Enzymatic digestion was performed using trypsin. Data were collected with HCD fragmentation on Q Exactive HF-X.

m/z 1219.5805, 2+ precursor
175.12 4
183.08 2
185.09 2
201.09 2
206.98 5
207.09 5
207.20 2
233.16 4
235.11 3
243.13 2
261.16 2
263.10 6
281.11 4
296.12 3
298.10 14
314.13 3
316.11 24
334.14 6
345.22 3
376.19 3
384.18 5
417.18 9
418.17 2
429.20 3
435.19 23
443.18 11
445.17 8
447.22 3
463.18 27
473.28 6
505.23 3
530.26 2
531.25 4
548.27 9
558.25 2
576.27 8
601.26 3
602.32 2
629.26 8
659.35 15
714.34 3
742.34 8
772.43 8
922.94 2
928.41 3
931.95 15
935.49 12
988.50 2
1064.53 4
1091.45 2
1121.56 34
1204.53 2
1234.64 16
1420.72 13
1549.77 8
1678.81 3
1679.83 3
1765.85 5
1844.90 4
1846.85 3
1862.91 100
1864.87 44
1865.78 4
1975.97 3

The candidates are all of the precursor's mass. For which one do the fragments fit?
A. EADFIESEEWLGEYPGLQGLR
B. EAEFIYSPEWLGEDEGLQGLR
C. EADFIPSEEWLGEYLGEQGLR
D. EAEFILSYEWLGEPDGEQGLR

C
Totals of matched b and y ions: 11 for A, 5 for B, 22 for C and 6 for D.

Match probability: 0.99
Annotation:
y1 175.12
b2-18 183.08
PS internal 185.09
b2 201.09
FI-28 internal 233.16
DF-28 internal 235.11
FI internal 261.16
DF internal 263.10
PSE-18 internal 296.12
b3-18 298.10
PSE internal 314.13
b3 316.11
ADF internal 334.14
y3 345.22
DFI internal 376.19
a4 435.19
PSEE internal 443.18
b4-18 445.17
ADFI internal 447.22
b4 463.18
y4 473.28
a5 548.27
b5-18 558.25
b5 576.27
y5 602.32
PSEEW internal 629.26
y6 659.35
b7-18 742.34
y7 772.43
y16-18(2+) 922.94
y16(2+) 931.95
y8 935.49
y17(2+) 988.50
y9 1064.53
y10 1121.56
y11 1234.64
y12 1420.72
y13 1549.77
y14 1678.81
y15 1765.85
y16 1862.91
y17 1975.97